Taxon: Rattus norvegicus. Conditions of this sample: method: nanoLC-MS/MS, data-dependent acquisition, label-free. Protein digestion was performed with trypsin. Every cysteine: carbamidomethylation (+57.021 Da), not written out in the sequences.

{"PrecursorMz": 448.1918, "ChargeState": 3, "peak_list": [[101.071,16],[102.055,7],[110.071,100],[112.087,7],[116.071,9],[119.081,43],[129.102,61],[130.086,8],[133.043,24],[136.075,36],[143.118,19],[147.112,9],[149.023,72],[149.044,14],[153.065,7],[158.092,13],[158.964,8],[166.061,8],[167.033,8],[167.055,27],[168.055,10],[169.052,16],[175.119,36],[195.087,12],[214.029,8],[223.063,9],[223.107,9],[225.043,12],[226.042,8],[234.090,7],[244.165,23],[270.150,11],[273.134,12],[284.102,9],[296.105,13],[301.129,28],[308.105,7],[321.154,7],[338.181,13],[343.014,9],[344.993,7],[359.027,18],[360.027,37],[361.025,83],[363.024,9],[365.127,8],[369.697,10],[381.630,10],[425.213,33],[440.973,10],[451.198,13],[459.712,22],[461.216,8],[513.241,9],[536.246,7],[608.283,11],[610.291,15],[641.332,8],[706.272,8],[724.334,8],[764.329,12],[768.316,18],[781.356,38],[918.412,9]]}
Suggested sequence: TCYHGNGQSYR (0.99)
Elemental formula: C55H79N19O19S; Error: +1.1 ppm; Intensity explained: 36%; Bond coverage: 7 of 10; Order not shown by the fragments: T1-Y3, G7-Q8
Fragment annotation: y1 (175.119), y2 (338.181), y3 (425.213), y5 (610.291), y6 (724.334), y7 (781.356), y8 (918.412), y8^2+ (459.712), y1-17 (158.092), y2-17 (321.154), y4-17 (536.246), y7-17 (764.329), y8-17^2+ (451.198), a2 (234.090), imm. Q (101.071), imm. H (110.071), imm. R-17 (112.087), imm. C(cam) (133.043), imm. Y (136.075)